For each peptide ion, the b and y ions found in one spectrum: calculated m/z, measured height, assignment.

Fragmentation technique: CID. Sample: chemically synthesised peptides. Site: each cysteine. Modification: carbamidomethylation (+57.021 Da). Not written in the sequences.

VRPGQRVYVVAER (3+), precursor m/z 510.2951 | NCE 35
152.584 : 2 (y2++)
175.119 : 93 (y1)
177.118 : 1 (b3++)
188.103 : 1 (y3++)
237.637 : 3 (y4++)
256.177 : 87 (b2)
287.171 : 7 (y5++)
304.162 : 8 (y2)
347.709 : 101 (b6++)
353.230 : 3 (b3)
375.199 : 51 (y3)
397.243 : 20 (b7++)
410.251 : 7 (b4)
418.237 : 4 (y7++)
474.267 : 97 (y4)
478.775 : 35 (b8++)
496.288 : 29 (y8++)
528.309 : 34 (b9++)
538.310 : 18 (b5)
560.317 : 12 (y9++)
573.336 : 67 (y5)
577.843 : 89 (b10++)
588.828 : 29 (y10++)
613.362 : 136 (b11++)
637.354 : 999 (y11++)
677.883 : 555 (b12++)
694.411 : 2 (b6)
715.405 : 1 (y12++)
736.399 : 81 (y6)
793.479 : 1 (b7)
835.467 : 56 (y7)
1055.611 : 1 (b9)
1119.627 : 1 (y9)
1154.679 : 1 (b10)

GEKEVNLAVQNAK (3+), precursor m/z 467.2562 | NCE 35
147.113 : 3 (y1)
158.087 : 1 (b3++)
166.600 : 1 (y3++)
187.071 : 17 (b2)
218.150 : 6 (y2)
230.629 : 8 (y4++)
272.142 : 3 (b5++)
280.164 : 129 (y5++)
315.682 : 143 (y6++)
329.164 : 30 (b6++)
332.193 : 49 (y3)
372.224 : 257 (y7++)
385.706 : 354 (b7++)
421.224 : 623 (b8++)
429.246 : 27 (y8++)
444.209 : 37 (b4)
460.251 : 238 (y4)
534.788 : 29 (b10++)
543.277 : 42 (b5)
543.301 : 42 (y10++)
559.320 : 999 (y5)
591.809 : 10 (b11++)
607.349 : 75 (y11++)
627.328 : 22 (b12++)
630.357 : 384 (y6)
657.320 : 90 (b6)
743.441 : 57 (y7)
770.404 : 121 (b7)
841.441 : 82 (b8)
857.484 : 1 (y8)
940.510 : 5 (b9)
956.552 : 1 (y9)
1085.595 : 1 (y10)

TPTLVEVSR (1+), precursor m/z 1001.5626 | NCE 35
300.155 : 10 (b3)
361.219 : 552 (y3)
413.239 : 118 (b4)
490.262 : 78 (y4)
512.308 : 224 (b5)
589.330 : 118 (y5)
641.350 : 376 (b6)
702.414 : 184 (y6)
740.419 : 417 (b7)
803.462 : 999 (y7)
827.451 : 87 (b8)
900.515 : 256 (y8)

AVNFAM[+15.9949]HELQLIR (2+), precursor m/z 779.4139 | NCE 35
285.156 : 54 (b3)
288.203 : 89 (y2)
401.287 : 148 (y3)
432.224 : 87 (b4)
503.261 : 75 (b5)
515.245 : 30 (b9++)
528.287 : 88 (y8++)
529.346 : 221 (y4)
563.805 : 71 (y9++)
579.274 : 49 (b10++)
637.340 : 378 (y10++)
642.430 : 272 (y5)
650.297 : 118 (b6)
692.358 : 36 (b12++)
694.361 : 643 (y11++)
743.895 : 157 (y12++)
771.472 : 999 (y6)
787.356 : 34 (b7)
908.531 : 577 (y7)
916.398 : 147 (b8)
1029.482 : 194 (b9)
1055.567 : 354 (y8)
1126.604 : 273 (y9)
1157.541 : 190 (b10)
1270.625 : 137 (b11)
1273.672 : 70 (y10)
1383.709 : 240 (b12)
1387.715 : 45 (y11)

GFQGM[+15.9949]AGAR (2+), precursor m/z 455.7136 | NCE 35
175.119 : 55 (y1)
205.097 : 201 (b2)
246.156 : 108 (y2)
261.129 : 9 (y5++)
303.178 : 220 (y3)
333.156 : 236 (b3)
353.669 : 999 (y7++)
374.215 : 229 (y4)
390.177 : 64 (b4)
427.203 : 136 (y8++)
521.250 : 119 (y5)
537.213 : 97 (b5)
578.271 : 974 (y6)
608.250 : 113 (b6)
665.271 : 67 (b7)
706.330 : 306 (y7)
736.308 : 62 (b8)
853.398 : 1 (y8)

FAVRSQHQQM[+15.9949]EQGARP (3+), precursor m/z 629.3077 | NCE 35
219.113 : 32 (b2)
264.648 : 35 (y5++)
272.172 : 131 (y2)
281.161 : 7 (b5++)
318.181 : 51 (b3)
343.209 : 59 (y3)
400.230 : 536 (y4)
413.720 : 265 (b7++)
466.716 : 67 (y8++)
474.282 : 108 (b4)
477.749 : 999 (b8++)
528.289 : 762 (y5)
530.746 : 178 (y9++)
541.778 : 993 (b9++)
561.314 : 168 (b5)
599.275 : 827 (y10++)
615.296 : 374 (b10++)
657.331 : 277 (y6)
663.304 : 69 (y11++)
679.817 : 180 (b11++)
689.373 : 360 (b6)
743.846 : 286 (b12++)
772.357 : 174 (b13++)
784.871 : 167 (y13++)
804.367 : 279 (y7)
807.876 : 142 (b14++)
826.432 : 793 (b7)
834.405 : 268 (y14++)
932.425 : 232 (y8)
954.490 : 85 (b8)
1060.484 : 129 (y9)